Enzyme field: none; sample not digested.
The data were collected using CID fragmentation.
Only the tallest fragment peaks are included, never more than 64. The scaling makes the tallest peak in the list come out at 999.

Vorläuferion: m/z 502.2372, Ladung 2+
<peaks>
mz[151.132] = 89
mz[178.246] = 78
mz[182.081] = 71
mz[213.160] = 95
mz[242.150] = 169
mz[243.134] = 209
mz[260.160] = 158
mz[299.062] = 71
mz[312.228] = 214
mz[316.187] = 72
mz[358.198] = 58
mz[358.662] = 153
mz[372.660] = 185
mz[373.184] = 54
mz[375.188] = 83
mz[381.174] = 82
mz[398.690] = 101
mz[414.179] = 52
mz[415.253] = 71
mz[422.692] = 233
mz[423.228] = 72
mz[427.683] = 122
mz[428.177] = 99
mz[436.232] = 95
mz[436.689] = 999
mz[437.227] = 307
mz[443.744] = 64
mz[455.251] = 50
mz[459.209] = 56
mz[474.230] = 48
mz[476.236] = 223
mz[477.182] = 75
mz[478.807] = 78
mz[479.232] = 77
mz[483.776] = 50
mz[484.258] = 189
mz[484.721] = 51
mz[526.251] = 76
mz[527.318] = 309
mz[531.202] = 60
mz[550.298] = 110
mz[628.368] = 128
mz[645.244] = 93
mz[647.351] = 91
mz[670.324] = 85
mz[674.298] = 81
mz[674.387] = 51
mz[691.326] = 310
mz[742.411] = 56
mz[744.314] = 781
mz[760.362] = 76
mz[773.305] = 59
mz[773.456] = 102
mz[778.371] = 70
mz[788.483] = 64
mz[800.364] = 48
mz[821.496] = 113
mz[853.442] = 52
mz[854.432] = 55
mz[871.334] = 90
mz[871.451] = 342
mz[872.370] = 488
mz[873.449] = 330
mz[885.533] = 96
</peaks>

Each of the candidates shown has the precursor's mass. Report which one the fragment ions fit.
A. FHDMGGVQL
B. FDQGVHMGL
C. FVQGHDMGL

A
The b and y ions that match come to 7 for A, 2 for B and 2 for C.

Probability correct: 99%
Assigned peaks: {"260.160": "y2 +QL", "531.202": "b4", "645.244": "b6 +GG", "744.314": "b7 +V", "372.660": "b7²⁺", "872.370": "b8 +Q", "436.689": "b8²⁺", "242.150": "y2-H2O", "243.134": "y2-NH3", "427.683": "b8-H2O²⁺", "428.177": "b8-NH3²⁺"}
Probable second peptide in the scan: LLDHAPPEI (2+), giving y3 358.198, y4 455.251, b5 550.298, b6 647.351, y7 778.371, b8 873.449